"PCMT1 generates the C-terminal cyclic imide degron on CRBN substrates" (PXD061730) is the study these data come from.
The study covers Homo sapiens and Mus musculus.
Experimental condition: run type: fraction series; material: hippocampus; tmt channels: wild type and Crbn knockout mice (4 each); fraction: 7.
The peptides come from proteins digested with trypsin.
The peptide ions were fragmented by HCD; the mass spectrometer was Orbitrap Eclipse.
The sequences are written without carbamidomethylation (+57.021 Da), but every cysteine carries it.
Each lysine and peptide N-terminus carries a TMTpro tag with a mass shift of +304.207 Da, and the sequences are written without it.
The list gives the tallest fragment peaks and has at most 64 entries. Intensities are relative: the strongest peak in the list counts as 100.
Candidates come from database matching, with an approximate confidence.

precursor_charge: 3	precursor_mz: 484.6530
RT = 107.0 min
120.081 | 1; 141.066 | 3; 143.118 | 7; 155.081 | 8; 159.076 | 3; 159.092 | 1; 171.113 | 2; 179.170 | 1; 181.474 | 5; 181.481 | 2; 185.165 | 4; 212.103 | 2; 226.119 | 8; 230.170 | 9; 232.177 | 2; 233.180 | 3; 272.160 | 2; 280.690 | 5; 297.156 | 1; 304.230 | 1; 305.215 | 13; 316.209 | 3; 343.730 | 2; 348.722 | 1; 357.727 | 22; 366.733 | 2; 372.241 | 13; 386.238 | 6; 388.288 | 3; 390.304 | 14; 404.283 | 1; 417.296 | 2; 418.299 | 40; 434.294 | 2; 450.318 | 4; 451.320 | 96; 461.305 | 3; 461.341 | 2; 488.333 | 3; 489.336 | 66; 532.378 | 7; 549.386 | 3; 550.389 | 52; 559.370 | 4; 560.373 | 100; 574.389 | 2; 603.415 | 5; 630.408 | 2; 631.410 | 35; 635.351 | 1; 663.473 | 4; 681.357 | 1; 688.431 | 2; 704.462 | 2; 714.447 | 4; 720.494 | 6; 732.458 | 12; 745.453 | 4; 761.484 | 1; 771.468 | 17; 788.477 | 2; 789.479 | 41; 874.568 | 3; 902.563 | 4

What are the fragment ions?
y1 +K at 451.320; y2 +V at 550.389; y3 +L at 663.473; y4 +G at 720.494; b1 +I at 418.299; b2 +A at 489.336; b3 +A at 560.373; b4 +A at 631.410; b5 +T at 732.458; b6 +G at 789.479; b7 +L at 902.563; y1-NH3 at 434.294; y6-H2O at 874.568; b5-H2O at 714.447; b6-H2O at 771.468; a1 at 390.304; a2 at 461.341; a3 at 532.378; a4 at 603.415; a5 at 704.462; a6 at 761.484; int(TG-H2O) at 141.066; int(GL-CO) at 143.118; int(TG) at 159.076; int(GL) at 171.113; int(TGL) at 272.160; intact tag at 305.215

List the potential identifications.
* IAAATGLVK: 0.99

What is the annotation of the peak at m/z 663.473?
The m/z 663.473 peak is y3, meaning the last 3 residues (LVK), charge 1+.

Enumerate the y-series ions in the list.
y1, y2, y3 and y4.

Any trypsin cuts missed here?
None present.

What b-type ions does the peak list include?
b1, b2, b3, b4, b5, b6 and b7.